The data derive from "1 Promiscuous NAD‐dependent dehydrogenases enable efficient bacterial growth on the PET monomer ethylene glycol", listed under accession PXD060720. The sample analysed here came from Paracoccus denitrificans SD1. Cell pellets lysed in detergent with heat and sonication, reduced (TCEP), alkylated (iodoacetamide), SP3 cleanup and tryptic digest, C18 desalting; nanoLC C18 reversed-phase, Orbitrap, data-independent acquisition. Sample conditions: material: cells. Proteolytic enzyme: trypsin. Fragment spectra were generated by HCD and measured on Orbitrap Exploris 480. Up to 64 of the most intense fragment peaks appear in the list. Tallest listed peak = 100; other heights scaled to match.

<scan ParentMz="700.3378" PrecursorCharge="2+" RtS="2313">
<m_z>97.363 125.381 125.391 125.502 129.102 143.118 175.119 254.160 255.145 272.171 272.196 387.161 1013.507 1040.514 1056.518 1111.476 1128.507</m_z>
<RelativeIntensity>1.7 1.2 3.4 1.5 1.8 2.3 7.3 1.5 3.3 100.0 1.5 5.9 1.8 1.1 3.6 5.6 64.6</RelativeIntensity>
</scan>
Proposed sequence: RDDGNVGWIDPR
Confidence: probable, 90%
Mods: none
Molecular formula: C59H90N20O20
Theoretical neutral mass: 1398.6640 Da
Precursor mass error: -2.1 ppm
Intensity explained: 91%
Cleavages seen: 3 of 11
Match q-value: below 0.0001
Organism: Paracoccus denitrificans
Neutral mass: 1398.661 Da
Residues the ladder does not order: R1-D3, G4-D10
Fragment annotation: 175.119 y1 | 272.171 y2 | 1013.507 y9 | 387.161 b3 | 1128.507 b10 | 254.160 y2-H2O | 255.145 y2-NH3 | 1111.476 b10-NH3